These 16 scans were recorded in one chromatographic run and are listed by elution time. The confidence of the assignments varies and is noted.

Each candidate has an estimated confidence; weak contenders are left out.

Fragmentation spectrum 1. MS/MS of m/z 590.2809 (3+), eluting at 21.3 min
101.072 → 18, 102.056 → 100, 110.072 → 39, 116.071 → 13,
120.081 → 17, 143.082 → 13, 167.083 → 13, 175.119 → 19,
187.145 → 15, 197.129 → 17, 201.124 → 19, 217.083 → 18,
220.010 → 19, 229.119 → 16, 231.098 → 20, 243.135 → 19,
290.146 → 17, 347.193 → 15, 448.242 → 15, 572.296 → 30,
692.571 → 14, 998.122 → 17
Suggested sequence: no reliable match
Neutral mass: 1767.821 Da

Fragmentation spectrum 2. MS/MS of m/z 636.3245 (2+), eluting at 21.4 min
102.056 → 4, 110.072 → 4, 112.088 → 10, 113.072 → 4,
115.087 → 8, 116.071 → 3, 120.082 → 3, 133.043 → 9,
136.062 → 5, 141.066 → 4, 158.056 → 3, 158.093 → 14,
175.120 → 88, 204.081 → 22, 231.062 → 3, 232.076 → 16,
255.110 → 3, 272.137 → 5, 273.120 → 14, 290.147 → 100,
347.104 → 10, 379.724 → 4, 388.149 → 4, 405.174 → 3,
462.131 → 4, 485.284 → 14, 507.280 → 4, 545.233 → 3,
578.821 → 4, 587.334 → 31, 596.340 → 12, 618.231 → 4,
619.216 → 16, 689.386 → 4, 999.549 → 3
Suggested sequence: none found
Neutral mass: 1270.634 Da

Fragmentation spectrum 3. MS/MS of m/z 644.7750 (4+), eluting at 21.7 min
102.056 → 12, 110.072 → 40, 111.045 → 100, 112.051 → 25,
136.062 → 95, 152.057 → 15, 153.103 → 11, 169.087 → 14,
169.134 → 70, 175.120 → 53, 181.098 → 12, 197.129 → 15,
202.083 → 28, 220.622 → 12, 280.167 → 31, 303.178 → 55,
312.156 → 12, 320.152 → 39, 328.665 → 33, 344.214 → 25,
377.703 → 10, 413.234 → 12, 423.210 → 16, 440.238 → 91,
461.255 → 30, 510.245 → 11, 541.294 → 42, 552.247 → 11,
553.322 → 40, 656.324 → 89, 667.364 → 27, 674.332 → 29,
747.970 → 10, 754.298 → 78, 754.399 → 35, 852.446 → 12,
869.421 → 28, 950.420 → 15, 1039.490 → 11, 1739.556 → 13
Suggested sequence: (tmt)-NS(ph)QDIT(ph)PVDNSM(ox)DSNIHQR
Estimated probability: 0.98
Molecular formula: C94[13C]4H161N30[15N]O44P2S
Cleavages seen: 10 of 18
Source protein: Neogenin (Neo1, P97798)
Neutral mass: 2575.071 Da
What each peak is:
* 110.072 = H immonium
* 169.134 = int. PV-CO
* 175.120 = y1
* 197.129 = int. PV
* 202.083 = int. NS
* 220.622 = y3++
* 303.178 = y2
* 312.156 = int. PVD
* 344.214 = b1
* 377.703 = y6++
* 413.234 = b2-H3PO4
* 423.210 = y3-NH3
* 440.238 = y3
* 541.294 = b3-H3PO4
* 552.247 = y9++
* 553.322 = y4
* 656.324 = b4-H3PO4
* 667.364 = y5
* 754.298 = b4
* 754.399 = y6
* 869.421 = y7
* 950.420 = b6-H3PO4
* 1039.490 = y9-CH4SO

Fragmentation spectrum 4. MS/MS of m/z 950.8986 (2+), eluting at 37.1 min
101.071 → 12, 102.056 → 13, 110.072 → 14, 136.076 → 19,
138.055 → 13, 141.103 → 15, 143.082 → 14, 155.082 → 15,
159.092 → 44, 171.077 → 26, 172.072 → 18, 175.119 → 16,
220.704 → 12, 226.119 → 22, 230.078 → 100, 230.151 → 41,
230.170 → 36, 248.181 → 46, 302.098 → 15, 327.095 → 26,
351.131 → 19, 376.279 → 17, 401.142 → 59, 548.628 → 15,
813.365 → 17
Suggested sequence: no peptide assigned
Neutral mass: 1899.783 Da

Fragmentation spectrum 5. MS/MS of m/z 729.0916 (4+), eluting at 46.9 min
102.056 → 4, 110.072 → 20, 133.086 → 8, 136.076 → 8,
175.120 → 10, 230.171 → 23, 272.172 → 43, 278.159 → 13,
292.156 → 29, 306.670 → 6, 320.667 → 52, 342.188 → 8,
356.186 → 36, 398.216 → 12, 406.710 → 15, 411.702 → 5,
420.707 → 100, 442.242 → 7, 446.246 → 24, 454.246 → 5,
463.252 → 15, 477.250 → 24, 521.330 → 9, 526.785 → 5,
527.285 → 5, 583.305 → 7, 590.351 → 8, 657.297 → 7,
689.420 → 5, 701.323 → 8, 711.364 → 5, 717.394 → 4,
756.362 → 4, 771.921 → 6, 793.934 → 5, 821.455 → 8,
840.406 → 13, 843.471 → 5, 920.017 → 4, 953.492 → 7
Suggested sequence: not identified
Neutral mass: 2912.337 Da

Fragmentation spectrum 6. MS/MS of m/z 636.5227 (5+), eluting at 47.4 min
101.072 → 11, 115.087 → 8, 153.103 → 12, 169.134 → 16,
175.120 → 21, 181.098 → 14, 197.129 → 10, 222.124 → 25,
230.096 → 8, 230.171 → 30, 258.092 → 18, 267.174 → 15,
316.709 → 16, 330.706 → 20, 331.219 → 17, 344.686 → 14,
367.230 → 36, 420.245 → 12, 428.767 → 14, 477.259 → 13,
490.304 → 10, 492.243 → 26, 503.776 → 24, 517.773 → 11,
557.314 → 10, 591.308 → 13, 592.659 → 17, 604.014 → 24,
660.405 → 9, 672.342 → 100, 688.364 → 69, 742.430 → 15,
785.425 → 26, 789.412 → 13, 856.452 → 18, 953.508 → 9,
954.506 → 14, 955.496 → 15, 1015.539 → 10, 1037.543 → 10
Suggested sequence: (tmt)-TPEDIST(ph)PPEGTK(tmt)PC(cam)LQTPVTSER
Estimated probability: 0.60
Close rivals: (tmt)-TPEDIS(ph)TPPEGTK(tmt)PC(cam)LQTPVTSER (prob. 0.20); (tmt)-TPEDISTPPEGT(ph)K(tmt)PC(cam)LQTPVTSER (prob. 0.05)
Source protein: Ankyrin-2 (Ank2, Q8C8R3)
Neutral mass: 3177.577 Da
What each peak is under the best match:
* 101.072 = Q immonium
* 169.134 = int. PV-CO
* 175.120 = y1
* 197.129 = int. PV
* 230.096 = int. PC(cam)-CO
* 230.171 = tag ion
* 258.092 = int. PC(cam)
* 331.219 = b1
* 344.686 = y6++
* 492.243 = y4
* 557.314 = b3
* 591.308 = y5
* 672.342 = b4
* 688.364 = y6
* 742.430 = int. PEGTK(tmt)
* 785.425 = b5
* 789.412 = y7
* 955.496 = b7-H3PO4

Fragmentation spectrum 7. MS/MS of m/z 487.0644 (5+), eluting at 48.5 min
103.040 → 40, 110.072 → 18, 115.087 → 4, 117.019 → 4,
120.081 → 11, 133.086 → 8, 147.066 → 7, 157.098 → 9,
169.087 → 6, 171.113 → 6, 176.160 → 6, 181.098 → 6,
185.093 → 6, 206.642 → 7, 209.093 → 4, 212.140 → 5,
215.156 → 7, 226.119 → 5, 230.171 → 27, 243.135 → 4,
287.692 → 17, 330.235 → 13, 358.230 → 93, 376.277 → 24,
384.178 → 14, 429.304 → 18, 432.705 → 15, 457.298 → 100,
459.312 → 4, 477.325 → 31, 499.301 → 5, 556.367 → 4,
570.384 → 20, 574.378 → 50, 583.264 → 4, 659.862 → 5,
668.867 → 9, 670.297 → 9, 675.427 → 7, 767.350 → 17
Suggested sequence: (tmt)-QVLPSGASHFT(ph)PPQTPTK(tmt)
Estimated probability: 0.55
Close rivals: (tmt)-QVLPSGAS(ph)HFTPPQTPTK(tmt) (prob. 0.25); (tmt)-QVLPS(ph)GASHFTPPQTPTK(tmt) (prob. 0.10)
Source protein: Caskin-1 (Caskin1, Q6P9K8)
Neutral mass: 2430.286 Da
What each peak is under the best match:
* 110.072 = H immonium
* 120.081 = F immonium
* 157.098 = int. PS-CO
* 185.093 = int. PS
* 226.119 = int. PQ
* 230.171 = tag ion
* 287.692 = y3++
* 330.235 = a1
* 358.230 = b1
* 376.277 = y1
* 429.304 = a2
* 457.298 = b2
* 459.312 = y2-H2O
* 477.325 = y2
* 499.301 = y7++
* 556.367 = y3-H2O
* 570.384 = b3
* 574.378 = y3
* 668.867 = b11-H3PO4++
* 675.427 = y4

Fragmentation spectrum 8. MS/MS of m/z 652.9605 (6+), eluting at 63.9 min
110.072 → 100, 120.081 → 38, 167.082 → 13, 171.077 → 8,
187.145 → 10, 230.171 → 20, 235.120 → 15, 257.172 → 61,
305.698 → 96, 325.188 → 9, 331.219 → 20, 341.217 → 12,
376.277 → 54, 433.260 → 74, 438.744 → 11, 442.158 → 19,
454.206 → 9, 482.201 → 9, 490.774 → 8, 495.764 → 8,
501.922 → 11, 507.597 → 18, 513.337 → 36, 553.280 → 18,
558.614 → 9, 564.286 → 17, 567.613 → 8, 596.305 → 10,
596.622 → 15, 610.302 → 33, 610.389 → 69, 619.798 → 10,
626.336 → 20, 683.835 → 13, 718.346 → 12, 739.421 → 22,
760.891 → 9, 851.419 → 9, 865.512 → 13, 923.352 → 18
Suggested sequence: no peptide assigned
Neutral mass: 3911.719 Da

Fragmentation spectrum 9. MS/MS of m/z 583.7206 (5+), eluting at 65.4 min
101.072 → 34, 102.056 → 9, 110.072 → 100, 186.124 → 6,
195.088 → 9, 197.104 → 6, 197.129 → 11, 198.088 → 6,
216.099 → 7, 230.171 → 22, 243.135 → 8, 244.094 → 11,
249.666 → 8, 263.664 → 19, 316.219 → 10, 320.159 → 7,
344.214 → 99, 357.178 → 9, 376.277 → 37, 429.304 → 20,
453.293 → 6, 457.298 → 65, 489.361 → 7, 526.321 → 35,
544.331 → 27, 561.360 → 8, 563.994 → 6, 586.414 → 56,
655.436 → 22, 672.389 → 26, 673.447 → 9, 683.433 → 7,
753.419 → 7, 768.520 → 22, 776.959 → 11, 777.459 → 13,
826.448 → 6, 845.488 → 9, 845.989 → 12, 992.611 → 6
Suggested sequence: (tmt)-NLSQIENVHGYVLQSHIS(ph)PLK(tmt)
Estimated probability: 0.99
Molecular formula: C122[13C]8H211N32[15N]2O39P
Cleavages seen: 8 of 20
Source protein: Disks large homolog 2 (Dlg2, Q91XM9)
Neutral mass: 2913.567 Da
What each peak is:
* 101.072 = Q immonium
* 102.056 = E immonium
* 110.072 = H immonium
* 195.088 = int. HG
* 198.088 = int. SQ-H2O
* 216.099 = int. SQ
* 230.171 = tag ion
* 243.135 = int. IE
* 244.094 = int. EN
* 316.219 = a1
* 320.159 = int. GYV
* 344.214 = b1
* 357.178 = int. IEN
* 376.277 = y1
* 429.304 = a2
* 453.293 = y6-H3PO4++
* 457.298 = b2
* 489.361 = y2
* 526.321 = b3-H2O
* 544.331 = b3
* 586.414 = y3
* 655.436 = y4-H3PO4
* 672.389 = b4
* 753.419 = y4
* 768.520 = y5-H3PO4
* 776.959 = y12-H3PO4++
* 777.459 = y12-H3PO4++ isotope
* 845.488 = y13-H3PO4++
* 845.989 = y13-H3PO4++ isotope
* 992.611 = y7-H3PO4

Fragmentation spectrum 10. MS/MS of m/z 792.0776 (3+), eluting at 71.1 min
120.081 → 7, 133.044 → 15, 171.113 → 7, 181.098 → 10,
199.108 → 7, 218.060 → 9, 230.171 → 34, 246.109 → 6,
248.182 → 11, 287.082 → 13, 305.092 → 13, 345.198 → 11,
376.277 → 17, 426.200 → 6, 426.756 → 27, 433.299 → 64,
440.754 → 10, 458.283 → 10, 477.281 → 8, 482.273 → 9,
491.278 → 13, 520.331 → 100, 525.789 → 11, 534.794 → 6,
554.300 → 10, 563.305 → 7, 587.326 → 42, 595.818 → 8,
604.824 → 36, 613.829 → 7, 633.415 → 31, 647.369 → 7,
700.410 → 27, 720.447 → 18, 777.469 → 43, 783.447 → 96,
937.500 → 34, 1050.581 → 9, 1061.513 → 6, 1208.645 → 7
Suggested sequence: (tmt)-DLELT(ph)PTSGTLC(cam)GSLSGK(tmt)
Estimated probability: 0.99
Molecular formula: C92[13C]8H171N22[15N]2O37PS
Cleavages seen: 13 of 17
Source protein: MAGUK p55 subfamily member 2 (Mpp2, Q9WV34)
Neutral mass: 2373.211 Da
What each peak is:
* 133.044 = C(cam) immonium
* 171.113 = int. PT-CO
* 181.098 = int. PT-H2O
* 199.108 = int. PT
* 218.060 = int. C(cam)G
* 230.171 = tag ion
* 246.109 = int. TSG
* 287.082 = int. C(cam)GS-H2O
* 305.092 = int. C(cam)GS
* 345.198 = b1
* 376.277 = y1
* 433.299 = y2
* 458.283 = b2
* 520.331 = y3
* 587.326 = b3
* 633.415 = y4
* 700.410 = b4
* 720.447 = y5
* 777.469 = y6
* 783.447 = b5-H3PO4
* 937.500 = y7
* 1050.581 = y8
* 1061.513 = b7-H2O
* 1208.645 = y10

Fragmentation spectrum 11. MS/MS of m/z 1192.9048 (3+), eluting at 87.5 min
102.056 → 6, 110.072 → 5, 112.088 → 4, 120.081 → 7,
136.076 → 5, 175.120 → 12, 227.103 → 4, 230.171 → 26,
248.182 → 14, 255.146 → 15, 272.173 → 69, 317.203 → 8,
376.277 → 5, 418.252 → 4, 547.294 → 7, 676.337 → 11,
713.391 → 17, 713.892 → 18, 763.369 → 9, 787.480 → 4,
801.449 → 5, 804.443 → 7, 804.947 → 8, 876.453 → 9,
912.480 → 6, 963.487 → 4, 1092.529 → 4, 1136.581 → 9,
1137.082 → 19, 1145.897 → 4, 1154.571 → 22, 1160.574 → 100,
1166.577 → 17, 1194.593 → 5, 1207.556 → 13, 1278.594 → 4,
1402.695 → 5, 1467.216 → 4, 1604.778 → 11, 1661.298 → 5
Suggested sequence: (tmt)-STEESLSEDAFTESELS(ph)PIREELLSSEPR
Estimated probability: 0.95
Molecular formula: C145[13C]4H240N36[15N]O62P
Cleavages seen: 14 of 28
Source protein: Oxidation resistance protein 1 (Oxr1, Q4KMM3)
Neutral mass: 3575.693 Da
What each peak is:
* 102.056 = E immonium
* 112.088 = R-NH3 immonium
* 120.081 = F immonium
* 175.120 = y1
* 227.103 = int. EP
* 230.171 = tag ion
* 255.146 = y2-NH3
* 272.173 = y2
* 317.203 = b1
* 418.252 = b2
* 547.294 = b3
* 676.337 = b4
* 713.391 = y12++
* 713.892 = y12++ isotope
* 763.369 = b5
* 801.449 = y7
* 804.443 = y14-H3PO4++
* 804.947 = y14-H3PO4++ isotope
* 876.453 = b6
* 912.480 = y8-H2O
* 963.487 = b7
* 1092.529 = b8
* 1136.581 = y20-H3PO4++
* 1137.082 = y20-H3PO4++ isotope
* 1207.556 = b9
* 1278.594 = b10

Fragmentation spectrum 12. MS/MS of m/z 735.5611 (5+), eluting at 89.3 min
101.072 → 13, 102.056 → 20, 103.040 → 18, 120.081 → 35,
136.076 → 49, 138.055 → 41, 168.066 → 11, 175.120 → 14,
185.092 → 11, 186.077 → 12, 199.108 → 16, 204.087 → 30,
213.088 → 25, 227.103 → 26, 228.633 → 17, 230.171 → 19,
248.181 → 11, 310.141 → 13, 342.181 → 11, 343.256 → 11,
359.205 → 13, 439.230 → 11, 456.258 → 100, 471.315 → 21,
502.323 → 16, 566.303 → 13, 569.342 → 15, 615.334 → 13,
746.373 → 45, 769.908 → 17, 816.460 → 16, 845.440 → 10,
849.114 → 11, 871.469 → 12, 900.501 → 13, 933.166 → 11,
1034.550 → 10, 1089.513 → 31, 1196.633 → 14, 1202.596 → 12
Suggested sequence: (tmt)-LQC(cam)DVEDIIT(ph)PEPETSPPFPDLSSQLPPSR
Estimated probability: 0.45
Close rivals: (tmt)-LQC(cam)DVEDIITPEPETS(ph)PPFPDLSSQLPPSR (prob. 0.35); (tmt)-LQC(cam)DVEDIITPEPET(ph)SPPFPDLSSQLPPSR (prob. 0.05)
Source protein: Syntaxin-binding protein 5-like (Stxbp5l, Q5DQR4)
Neutral mass: 3672.769 Da
What each peak is under the best match:
* 101.072 = Q immonium
* 102.056 = E immonium
* 120.081 = F immonium
* 175.120 = y1
* 185.092 = int. SP
* 199.108 = int. PE-CO
* 213.088 = int. PD
* 227.103 = int. PE
* 228.633 = y4++
* 230.171 = tag ion
* 342.181 = y3-NH3
* 343.256 = b1
* 359.205 = y3
* 439.230 = y4-NH3
* 456.258 = y4
* 471.315 = b2
* 569.342 = y5
* 746.373 = b4
* 845.440 = b5
* 871.469 = y8
* 1089.513 = b7
* 1196.633 = y11
* 1202.596 = b8

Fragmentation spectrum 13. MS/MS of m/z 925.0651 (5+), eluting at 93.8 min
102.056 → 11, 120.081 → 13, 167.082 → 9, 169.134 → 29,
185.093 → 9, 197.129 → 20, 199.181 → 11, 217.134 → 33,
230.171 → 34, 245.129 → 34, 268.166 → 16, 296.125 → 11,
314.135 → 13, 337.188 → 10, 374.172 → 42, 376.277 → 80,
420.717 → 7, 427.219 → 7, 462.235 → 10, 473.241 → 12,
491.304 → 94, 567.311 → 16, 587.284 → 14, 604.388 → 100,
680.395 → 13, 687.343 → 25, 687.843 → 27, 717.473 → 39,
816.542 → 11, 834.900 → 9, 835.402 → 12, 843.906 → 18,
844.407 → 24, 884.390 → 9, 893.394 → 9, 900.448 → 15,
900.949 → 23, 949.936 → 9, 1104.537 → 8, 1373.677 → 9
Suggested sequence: (tmt)-AEHIC(cam)TYS(ph)LSPSELPVASVEK(tmt)DSPES(ph)PFEVIIDK(tmt)
Estimated probability: 0.20
Close rivals: (tmt)-AEHIC(cam)TYS(ph)LSPSELPVASVEK(tmt)DS(ph)PESPFEVIIDK(tmt) (prob. 0.20); (tmt)-AEHIC(cam)T(ph)YSLSPSELPVASVEK(tmt)DSPES(ph)PFEVIIDK(tmt) (prob. 0.10); (tmt)-AEHIC(cam)T(ph)YSLSPSELPVASVEK(tmt)DS(ph)PESPFEVIIDK(tmt) (prob. 0.10)
Neutral mass: 4620.289 Da
What each peak is under the best match:
* 102.056 = E immonium
* 120.081 = F immonium
* 167.082 = int. SP-H2O
* 169.134 = int. PV-CO
* 185.093 = int. SP
* 197.129 = int. PV
* 217.134 = int. PF-CO
* 230.171 = tag ion
* 245.129 = int. PF
* 268.166 = int. PVA
* 296.125 = int. PSE-H2O
* 314.135 = int. PSE
* 374.172 = int. PFE
* 376.277 = y1
* 420.717 = b5++
* 427.219 = int. PSEL
* 462.235 = b6-H2O++
* 473.241 = int. PFEV
* 491.304 = y2
* 567.311 = b3
* 587.284 = b8-H3PO4++
* 604.388 = y3
* 680.395 = b4
* 687.343 = b10-H3PO4++
* 687.843 = b10-H3PO4++ isotope
* 717.473 = y4
* 816.542 = y5
* 843.906 = b13-H3PO4++
* 844.407 = b13-H3PO4++ isotope
* 900.448 = b14-H3PO4++
* 900.949 = b14-H3PO4++ isotope
* 1104.537 = b7
* 1373.677 = b10-H3PO4

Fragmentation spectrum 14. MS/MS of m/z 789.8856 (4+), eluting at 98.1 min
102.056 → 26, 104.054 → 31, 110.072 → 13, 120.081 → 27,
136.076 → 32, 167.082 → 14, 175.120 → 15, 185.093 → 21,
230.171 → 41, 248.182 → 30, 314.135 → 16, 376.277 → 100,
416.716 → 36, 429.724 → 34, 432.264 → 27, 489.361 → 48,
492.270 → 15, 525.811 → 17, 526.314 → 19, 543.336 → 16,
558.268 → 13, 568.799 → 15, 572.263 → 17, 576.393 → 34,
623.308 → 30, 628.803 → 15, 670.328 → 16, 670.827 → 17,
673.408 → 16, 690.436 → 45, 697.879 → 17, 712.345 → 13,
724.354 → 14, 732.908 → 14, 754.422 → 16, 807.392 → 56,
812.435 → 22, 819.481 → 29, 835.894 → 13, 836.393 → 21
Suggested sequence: (tmt)-DFMTT(ph)PPC(cam)ITTETISTTMENSLK(tmt)
Estimated probability: 0.75
Neutral mass: 3155.513 Da
What each peak is:
* 102.056 = E immonium
* 104.054 = M immonium
* 120.081 = F immonium
* 230.171 = tag ion
* 376.277 = y1
* 489.361 = y2
* 492.270 = b2
* 576.393 = y3
* 623.308 = b3
* 670.328 = int. PPC(cam)ITT
* 673.408 = y4-NH3
* 690.436 = y4
* 724.354 = b4
* 807.392 = b5-H3PO4
* 819.481 = y5

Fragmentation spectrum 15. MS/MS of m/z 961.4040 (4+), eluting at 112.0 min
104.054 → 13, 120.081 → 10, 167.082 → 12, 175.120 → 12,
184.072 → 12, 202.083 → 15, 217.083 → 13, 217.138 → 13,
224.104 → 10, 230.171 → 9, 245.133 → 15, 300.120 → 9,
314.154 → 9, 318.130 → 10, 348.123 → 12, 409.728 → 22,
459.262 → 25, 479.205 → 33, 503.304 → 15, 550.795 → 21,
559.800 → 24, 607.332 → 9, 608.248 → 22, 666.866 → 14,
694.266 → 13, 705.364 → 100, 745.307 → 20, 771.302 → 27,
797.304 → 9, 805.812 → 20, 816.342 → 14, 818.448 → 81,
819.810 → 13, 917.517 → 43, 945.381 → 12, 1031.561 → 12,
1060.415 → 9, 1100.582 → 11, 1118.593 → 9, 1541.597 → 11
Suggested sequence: (tmt)-SSVSDLVNSLTSEMLMLS(ph)PGS(ph)EEDEAHEGC(cam)SR
Estimated probability: 0.75
Close rivals: (tmt)-SSVSDLVNSLTS(ph)EMLMLSPGS(ph)EEDEAHEGC(cam)SR (prob. 0.10)
Source protein: Synaptotagmin-7 (Syt7, Q9R0N7)
Neutral mass: 3841.587 Da
What each peak is under the best match:
* 104.054 = M immonium
* 175.120 = y1
* 184.072 = int. NS-H2O
* 202.083 = int. NS
* 217.083 = int. SE
* 217.138 = int. ML-CO
* 230.171 = tag ion
* 245.133 = int. ML
* 300.120 = int. TSE-H2O
* 318.130 = int. TSE
* 348.123 = int. SEM
* 479.205 = y4
* 503.304 = b3
* 608.248 = y5
* 694.266 = y12-H3PO4++
* 705.364 = b5
* 745.307 = y6
* 771.302 = y14-H3PO4++
* 816.342 = y7
* 818.448 = b6
* 917.517 = b7
* 945.381 = y8
* 1031.561 = b8
* 1060.415 = y9
* 1100.582 = b9-H2O
* 1118.593 = b9
* 1541.597 = y14-H3PO4

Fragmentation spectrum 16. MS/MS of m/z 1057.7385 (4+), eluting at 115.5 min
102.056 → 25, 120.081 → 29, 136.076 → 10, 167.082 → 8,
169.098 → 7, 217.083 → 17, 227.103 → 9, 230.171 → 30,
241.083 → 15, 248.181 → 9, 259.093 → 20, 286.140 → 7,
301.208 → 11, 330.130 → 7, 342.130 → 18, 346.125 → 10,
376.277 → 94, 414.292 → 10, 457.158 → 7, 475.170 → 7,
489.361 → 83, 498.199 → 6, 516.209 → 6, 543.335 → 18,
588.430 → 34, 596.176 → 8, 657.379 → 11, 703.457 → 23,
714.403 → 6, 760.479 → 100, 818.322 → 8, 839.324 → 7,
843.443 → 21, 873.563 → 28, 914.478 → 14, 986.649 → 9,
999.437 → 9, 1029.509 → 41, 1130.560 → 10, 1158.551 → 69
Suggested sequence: (tmt)-ALENGEADEPS(ph)FS(ph)DPEDFVDDVSEEELLGDVLK(tmt)
Estimated probability: 0.35
Close rivals: (tmt)-ALENGEADEPS(ph)FSDPEDFVDDVS(ph)EEELLGDVLK(tmt) (prob. 0.35); (tmt)-ALENGEADEPSFS(ph)DPEDFVDDVS(ph)EEELLGDVLK(tmt) (prob. 0.25)
Source protein: Eukaryotic translation initiation factor 3 subunit B (Eif3b, Q8JZQ9)
Neutral mass: 4226.925 Da
What each peak is under the best match:
* 102.056 = E immonium
* 120.081 = F immonium
* 217.083 = int. SE
* 227.103 = int. EP
* 230.171 = tag ion
* 241.083 = int. EE-H2O
* 259.093 = int. EE
* 286.140 = int. LGD
* 301.208 = b1
* 330.130 = int. VDD
* 342.130 = int. DEP
* 346.125 = int. SEE
* 376.277 = y1
* 414.292 = b2
* 457.158 = int. DPED
* 475.170 = int. SEEE
* 489.361 = y2
* 543.335 = b3
* 588.430 = y3
* 657.379 = b4
* 703.457 = y4
* 714.403 = b5
* 760.479 = y5
* 843.443 = b6
* 873.563 = y6
* 914.478 = b7
* 986.649 = y7
* 1029.509 = b8
* 1130.560 = a9
* 1158.551 = b9

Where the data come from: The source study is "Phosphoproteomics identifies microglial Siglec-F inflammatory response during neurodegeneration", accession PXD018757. Taxon: Mus musculus. Experimental condition: method: TMT labelled, phosphopeptide enrichment, LC-MS/MS. Protein cleavage by trypsin. Fragmented using HCD.